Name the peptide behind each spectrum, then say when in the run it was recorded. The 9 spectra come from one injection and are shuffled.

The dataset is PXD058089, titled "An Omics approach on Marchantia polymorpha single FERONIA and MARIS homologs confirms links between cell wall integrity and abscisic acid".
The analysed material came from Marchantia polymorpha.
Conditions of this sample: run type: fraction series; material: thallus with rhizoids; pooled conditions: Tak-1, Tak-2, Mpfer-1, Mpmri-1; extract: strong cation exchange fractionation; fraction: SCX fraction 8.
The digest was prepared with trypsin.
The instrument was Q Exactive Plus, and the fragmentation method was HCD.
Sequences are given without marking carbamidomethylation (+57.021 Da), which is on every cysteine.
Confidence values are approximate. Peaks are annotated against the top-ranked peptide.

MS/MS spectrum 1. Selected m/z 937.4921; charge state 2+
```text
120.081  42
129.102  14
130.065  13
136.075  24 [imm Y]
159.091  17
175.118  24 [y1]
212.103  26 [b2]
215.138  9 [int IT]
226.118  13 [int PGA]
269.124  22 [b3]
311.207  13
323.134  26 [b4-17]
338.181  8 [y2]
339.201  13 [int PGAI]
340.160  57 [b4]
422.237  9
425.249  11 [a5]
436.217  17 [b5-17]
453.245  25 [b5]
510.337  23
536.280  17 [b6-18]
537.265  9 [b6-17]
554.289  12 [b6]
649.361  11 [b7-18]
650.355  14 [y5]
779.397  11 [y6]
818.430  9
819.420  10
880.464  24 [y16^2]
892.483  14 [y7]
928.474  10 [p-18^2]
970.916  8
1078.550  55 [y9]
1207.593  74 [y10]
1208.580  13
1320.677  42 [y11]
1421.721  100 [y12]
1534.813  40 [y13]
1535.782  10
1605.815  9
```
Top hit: NPGAITIEGELEQALYR
How sure: 90%
Could also be: none
Elution time: 92.1 minutes

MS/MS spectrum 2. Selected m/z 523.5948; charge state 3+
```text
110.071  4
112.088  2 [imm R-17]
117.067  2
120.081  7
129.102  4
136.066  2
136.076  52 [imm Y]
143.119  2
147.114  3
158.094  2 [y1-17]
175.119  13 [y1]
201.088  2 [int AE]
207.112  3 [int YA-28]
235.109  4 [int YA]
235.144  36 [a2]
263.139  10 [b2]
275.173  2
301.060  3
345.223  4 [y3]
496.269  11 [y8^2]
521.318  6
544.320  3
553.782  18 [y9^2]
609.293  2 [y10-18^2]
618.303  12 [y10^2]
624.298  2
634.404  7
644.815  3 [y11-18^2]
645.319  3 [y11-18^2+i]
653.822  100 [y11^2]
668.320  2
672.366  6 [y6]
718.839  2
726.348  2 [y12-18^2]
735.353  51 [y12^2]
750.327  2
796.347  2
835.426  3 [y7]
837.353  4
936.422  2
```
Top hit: VYAEDRYPTEAVR
How sure: 99%
Could also be: none
Probably co-isolated: RGPPLIVSGSDDGTAK [z=3] - 147.114: y1, 521.318: b5, 634.404: b6, 750.327: y8, 837.353: y9, 936.422: y10
Elution time: 42.6 minutes

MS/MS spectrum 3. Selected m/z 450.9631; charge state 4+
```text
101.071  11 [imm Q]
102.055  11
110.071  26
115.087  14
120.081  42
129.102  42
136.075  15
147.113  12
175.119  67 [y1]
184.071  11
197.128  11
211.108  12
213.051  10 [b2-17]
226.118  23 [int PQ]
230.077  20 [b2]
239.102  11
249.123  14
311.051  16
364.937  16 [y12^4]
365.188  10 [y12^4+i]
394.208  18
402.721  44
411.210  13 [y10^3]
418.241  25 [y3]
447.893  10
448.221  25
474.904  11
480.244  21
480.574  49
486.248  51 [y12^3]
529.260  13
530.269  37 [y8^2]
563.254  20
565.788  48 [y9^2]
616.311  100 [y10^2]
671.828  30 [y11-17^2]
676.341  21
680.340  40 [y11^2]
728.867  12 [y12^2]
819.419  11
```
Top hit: NDDPQTASRPWDKDR
How sure: 99%
Could also be: none
Elution time: 31.7 minutes

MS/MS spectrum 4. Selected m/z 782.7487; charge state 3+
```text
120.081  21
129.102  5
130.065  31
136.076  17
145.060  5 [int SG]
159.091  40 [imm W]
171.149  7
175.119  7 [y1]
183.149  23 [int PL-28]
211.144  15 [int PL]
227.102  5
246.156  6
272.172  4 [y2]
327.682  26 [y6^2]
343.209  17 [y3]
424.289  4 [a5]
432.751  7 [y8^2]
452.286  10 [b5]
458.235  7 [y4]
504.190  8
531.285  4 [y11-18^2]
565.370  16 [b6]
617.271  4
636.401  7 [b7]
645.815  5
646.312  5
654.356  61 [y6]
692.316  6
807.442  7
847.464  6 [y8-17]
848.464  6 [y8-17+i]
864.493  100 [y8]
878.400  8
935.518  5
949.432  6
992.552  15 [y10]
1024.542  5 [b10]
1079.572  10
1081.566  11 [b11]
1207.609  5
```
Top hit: LAGPLLACLDGWSGAPLPVDAPR
How sure: 99%
Could also be: none
Elution time: 96.1 minutes

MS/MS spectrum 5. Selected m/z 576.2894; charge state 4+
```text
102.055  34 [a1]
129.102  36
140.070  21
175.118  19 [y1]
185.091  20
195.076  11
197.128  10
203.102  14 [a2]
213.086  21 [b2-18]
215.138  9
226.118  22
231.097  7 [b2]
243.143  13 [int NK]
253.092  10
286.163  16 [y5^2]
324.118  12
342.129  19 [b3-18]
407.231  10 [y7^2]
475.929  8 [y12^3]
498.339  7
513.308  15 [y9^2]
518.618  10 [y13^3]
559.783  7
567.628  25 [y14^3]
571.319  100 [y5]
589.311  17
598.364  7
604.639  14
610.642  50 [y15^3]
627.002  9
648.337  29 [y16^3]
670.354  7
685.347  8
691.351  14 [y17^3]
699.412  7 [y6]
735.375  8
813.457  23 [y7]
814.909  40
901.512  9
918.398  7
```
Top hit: ETELEM[Oxidation]QREDLVNKPEAVR
How sure: 99%
Could also be: none
Elution time: 53.7 minutes

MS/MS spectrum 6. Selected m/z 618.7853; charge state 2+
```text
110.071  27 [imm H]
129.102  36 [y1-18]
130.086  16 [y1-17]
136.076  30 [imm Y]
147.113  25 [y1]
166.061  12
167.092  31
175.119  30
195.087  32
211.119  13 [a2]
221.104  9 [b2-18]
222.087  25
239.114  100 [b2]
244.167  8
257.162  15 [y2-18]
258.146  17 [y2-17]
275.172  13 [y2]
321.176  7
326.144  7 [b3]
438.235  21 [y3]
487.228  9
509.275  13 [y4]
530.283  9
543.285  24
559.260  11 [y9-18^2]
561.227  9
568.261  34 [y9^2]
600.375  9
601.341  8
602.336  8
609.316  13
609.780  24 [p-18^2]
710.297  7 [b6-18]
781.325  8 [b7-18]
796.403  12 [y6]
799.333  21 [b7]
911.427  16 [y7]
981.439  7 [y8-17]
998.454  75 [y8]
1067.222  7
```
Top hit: THSDTWAYQK
How sure: 99%
Could also be: none
Elution time: 25.4 minutes

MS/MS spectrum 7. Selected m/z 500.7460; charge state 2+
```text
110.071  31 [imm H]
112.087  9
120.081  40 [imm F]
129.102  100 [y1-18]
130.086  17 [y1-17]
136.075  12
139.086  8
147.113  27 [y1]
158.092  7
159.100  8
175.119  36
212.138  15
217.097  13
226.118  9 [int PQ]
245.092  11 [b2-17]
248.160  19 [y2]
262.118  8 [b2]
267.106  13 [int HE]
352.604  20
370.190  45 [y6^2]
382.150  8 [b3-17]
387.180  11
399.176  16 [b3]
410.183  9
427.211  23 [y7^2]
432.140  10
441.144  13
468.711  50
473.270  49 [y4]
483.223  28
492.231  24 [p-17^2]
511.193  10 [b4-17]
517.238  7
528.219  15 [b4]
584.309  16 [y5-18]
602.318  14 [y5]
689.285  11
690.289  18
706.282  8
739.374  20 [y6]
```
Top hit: FNHEPQTK
How sure: 99%
Could also be: none
Elution time: 8.8 minutes

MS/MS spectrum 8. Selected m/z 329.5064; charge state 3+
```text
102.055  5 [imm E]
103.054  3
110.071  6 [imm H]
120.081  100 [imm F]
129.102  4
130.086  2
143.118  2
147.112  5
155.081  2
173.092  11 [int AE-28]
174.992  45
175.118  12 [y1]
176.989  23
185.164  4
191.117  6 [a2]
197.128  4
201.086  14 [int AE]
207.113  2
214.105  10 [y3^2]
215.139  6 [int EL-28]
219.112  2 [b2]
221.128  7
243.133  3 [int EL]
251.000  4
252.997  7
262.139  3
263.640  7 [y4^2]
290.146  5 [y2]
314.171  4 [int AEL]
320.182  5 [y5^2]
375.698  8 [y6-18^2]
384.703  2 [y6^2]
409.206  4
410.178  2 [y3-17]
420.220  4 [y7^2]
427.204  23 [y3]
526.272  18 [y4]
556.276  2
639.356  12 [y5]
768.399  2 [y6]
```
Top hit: FAELVHDR
How sure: 99%
Could also be: none
Elution time: 34.8 minutes

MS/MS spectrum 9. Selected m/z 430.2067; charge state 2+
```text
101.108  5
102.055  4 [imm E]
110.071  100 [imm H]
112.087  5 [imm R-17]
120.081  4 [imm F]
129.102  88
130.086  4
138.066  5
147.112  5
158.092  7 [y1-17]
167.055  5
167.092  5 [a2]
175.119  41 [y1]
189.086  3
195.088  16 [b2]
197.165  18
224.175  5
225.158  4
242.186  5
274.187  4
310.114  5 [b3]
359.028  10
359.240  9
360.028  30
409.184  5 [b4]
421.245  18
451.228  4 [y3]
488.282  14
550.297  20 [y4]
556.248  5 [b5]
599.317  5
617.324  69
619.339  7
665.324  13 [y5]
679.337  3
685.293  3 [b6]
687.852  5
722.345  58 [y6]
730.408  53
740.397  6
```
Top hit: HGDVFER
How sure: 99%
Could also be: none
Probably co-isolated: KIEEALR [z=2] - 242.186: b2, 359.240: y3, 488.282: y4, 617.324: y5, 730.408: y6
Elution time: 17.2 minutes